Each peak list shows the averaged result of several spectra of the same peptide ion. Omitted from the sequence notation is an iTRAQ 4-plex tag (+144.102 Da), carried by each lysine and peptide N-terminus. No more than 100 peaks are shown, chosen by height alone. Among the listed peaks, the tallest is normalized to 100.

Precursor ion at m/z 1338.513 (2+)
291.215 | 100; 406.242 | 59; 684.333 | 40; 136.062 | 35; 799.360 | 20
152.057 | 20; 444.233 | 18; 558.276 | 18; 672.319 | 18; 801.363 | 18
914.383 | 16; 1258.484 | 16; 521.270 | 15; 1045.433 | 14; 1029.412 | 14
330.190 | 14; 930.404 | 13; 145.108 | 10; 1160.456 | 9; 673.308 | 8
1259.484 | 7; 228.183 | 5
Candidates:
  GQNNNEEDDEEGGDDDDYDDK, 0.99
Formula: C98[13C]6H150N28[15N]2O53
Theoretical neutral mass: 2675.0106 Da
Explained intensity: 86%
Annotation:
ion	m/z
y1	291.22
y2	406.24
y4	684.33
y5	799.36
b3	444.23
b4	558.28
b5	672.32
b6	801.36
y6	914.38
y10	1258.48
y3	521.27
b8	1045.43
y7	1029.41
b2	330.19
b7	930.40
intact tag	145.11
b9	1160.46
y10 M+1	1259.48

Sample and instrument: The sample comes from Plasmodium falciparum. Tandem mass spectra were obtained by HCD.